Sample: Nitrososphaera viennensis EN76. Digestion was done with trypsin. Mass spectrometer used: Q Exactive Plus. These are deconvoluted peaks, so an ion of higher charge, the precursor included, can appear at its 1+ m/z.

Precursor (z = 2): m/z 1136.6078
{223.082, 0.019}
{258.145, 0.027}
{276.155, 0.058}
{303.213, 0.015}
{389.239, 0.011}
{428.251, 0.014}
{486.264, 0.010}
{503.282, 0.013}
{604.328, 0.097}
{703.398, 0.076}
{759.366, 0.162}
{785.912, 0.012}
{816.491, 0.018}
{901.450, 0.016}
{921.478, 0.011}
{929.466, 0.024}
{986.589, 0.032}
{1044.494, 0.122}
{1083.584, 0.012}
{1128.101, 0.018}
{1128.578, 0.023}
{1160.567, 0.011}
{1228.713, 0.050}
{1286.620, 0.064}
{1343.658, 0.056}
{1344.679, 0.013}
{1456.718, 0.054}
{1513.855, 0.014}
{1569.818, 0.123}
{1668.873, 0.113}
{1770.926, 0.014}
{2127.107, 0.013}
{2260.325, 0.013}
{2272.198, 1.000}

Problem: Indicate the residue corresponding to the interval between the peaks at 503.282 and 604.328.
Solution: Taking the difference yields 101.046, in agreement with threonine (T), residue mass 101.048.

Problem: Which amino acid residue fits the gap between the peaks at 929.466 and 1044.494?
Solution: The residue matching the gap of 115.028 is aspartate (D), residue mass 115.027.

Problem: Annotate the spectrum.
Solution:
276.155  y2 +EK
389.239  y3 +I
503.282  y4 +N
604.328  y5 +T
703.398  y6 +V
816.491  y7 +I
986.589  y9 +GL
1228.713  y11 +IE
1513.855  y14 +GLD
486.264  b4
759.366  b7 +ASD
929.466  b9 +GL
1044.494  b10 +D
1286.620  b12 +IE
1343.658  b13 +G
1456.718  b14 +L
1569.818  b15 +I
1668.873  b16 +V
258.145  y2-H2O
1128.101  p-NH3^2
2272.198  p
428.251  IVTN internal

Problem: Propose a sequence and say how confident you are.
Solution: RLSEASDGLDIEGLIVTNIEK
Certainty: almost certain

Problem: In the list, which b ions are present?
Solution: b4, b7, b9, b10, b12, b13, b14, b15 and b16.

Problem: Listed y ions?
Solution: y2, y3, y4, y5, y6, y7, y9, y11 and y14.